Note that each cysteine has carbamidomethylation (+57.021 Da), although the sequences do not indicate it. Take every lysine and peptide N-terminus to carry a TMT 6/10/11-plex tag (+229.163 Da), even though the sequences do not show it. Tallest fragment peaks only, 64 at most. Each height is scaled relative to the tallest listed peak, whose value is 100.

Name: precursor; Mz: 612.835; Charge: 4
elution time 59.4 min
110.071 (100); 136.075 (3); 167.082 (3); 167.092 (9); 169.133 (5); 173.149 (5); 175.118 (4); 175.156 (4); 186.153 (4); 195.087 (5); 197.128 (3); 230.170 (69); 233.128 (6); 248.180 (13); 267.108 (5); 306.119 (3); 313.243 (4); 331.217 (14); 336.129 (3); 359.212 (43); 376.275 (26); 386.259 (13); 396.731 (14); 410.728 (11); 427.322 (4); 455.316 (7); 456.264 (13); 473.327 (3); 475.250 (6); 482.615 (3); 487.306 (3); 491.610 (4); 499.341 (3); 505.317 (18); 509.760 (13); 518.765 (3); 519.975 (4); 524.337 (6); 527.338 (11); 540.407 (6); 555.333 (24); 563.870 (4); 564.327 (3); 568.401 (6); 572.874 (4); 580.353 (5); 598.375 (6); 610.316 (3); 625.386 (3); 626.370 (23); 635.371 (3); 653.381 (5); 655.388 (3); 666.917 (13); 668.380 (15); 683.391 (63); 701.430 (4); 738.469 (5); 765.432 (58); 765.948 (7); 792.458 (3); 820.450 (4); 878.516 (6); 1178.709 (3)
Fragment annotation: 376.275: y1 +K, 505.317: y2 +E, 668.380: y3 +Y, 765.432: y4 +P, 878.516: y5 +I, 666.917: y7(2+) +PK, 359.212: b1 +E, 456.264: b2 +P, 555.333: b3 +V, 626.370: b4 +A, 683.391: b5 +G, 820.450: b6 +H, 410.728: b6(2+), 475.250: b7(2+) +E, 487.306: y2-H2O, 701.430: y8-H3PO4(2+), 765.948: y9-H3PO4(2+), 509.760: b8-H3PO4(2+), 331.217: a1, 527.338: a3, 598.375: a4, 792.458: a6, 167.092: internal GH-CO, 169.133: internal PV-CO, 195.087: internal GH, 197.128: internal PV, 267.108: internal HE, 427.322: internal PK-CO, 455.316: internal PK, 568.401: internal PKI, 110.071: imm. H, 136.075: imm. Y, 230.170: whole tag
Peptide candidates:
- EPVAGHES(+79.97)PKIPYEK: 99%
Modifications: phosphorylation on S8 | Calculated mass: 2447.3070 Da | Bonds covered: 13 of 14 | Protein: Protein transport protein Sec31A (SEC31A, O94979) | Position in protein: 792-806 | Taxon: Homo sapiens | Neutral mass: 2447.311 Da

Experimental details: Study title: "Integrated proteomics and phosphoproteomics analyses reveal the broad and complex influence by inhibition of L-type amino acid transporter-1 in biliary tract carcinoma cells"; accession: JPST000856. Material from Homo sapiens was analysed. Experimental condition: strain: HuCCT1; material: biliary tract cancer cells; extract: IMAC phosphopeptide enrichment. The digesting enzyme was trypsin. The spectra were recorded on Q Exactive.